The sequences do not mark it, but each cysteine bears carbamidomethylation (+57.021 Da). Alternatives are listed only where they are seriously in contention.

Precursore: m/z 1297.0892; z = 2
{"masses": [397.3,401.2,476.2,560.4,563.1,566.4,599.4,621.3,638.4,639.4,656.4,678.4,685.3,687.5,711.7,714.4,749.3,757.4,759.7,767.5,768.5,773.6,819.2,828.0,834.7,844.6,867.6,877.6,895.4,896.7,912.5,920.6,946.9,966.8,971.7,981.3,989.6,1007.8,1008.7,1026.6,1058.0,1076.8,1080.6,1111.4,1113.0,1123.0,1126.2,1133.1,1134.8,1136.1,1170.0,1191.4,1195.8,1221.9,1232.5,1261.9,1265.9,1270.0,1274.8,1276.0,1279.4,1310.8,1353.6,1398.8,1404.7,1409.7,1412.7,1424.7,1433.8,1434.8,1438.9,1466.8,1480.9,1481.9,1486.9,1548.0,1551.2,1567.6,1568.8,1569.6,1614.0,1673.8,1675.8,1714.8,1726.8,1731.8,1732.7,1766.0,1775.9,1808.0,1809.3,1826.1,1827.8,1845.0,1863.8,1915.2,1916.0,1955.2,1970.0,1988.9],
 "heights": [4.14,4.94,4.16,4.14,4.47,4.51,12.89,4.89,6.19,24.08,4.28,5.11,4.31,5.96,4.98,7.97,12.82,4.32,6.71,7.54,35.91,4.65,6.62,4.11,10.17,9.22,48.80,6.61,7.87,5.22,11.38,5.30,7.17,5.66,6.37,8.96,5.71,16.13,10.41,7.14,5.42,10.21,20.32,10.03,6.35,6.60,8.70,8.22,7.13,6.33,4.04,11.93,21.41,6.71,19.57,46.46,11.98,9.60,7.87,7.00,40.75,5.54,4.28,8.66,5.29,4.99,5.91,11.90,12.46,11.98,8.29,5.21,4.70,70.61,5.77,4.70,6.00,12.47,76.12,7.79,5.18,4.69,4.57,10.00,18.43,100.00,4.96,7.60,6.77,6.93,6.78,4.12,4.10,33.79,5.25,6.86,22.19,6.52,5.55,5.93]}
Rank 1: IDTNSFALYSGNDDNVVEYYQR[+10.0083] - confident
Elemental formula: C107[13C]6H163N25[15N]4O41; Calculated mass: 2592.1644 Da; Share of listed intensity explained: 49%; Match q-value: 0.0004; Taxon: Staphylococcus aureus; Order not fixed by the main ion series: I1-F6, N15-V16, Y20-R22
Explained peaks: y3 (476.2); y4 (639.4); b6 (678.4); b7 (749.3); y5 (768.5); a8 (834.7); b8-H2O (844.6); y6 (867.6); y8 (1080.6); y9 (1195.8); y10 (1310.8); b13 (1398.8); y11 (1424.7); y12 (1481.9); y13 (1568.8); y13+i (1569.6); y14-NH3 (1714.8); b16 (1726.8); y14 (1731.8); y14+i (1732.7); b17-H2O (1808.0); b17 (1826.1); y15 (1845.0); y16 (1916.0)

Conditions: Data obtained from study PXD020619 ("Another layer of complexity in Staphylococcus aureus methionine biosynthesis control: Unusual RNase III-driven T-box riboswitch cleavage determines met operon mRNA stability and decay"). The analysed material came from Staphylococcus aureus subsp. aureus str. Newman. Sample details: strain: Newman; material: cells; medium: chemically defined medium without methionine; treatment: methionine addition after methionine deprivation; dose: 10 mM methionine. Enzyme: trypsin. The fragment scans are low resolution (about ±0.5 m/z).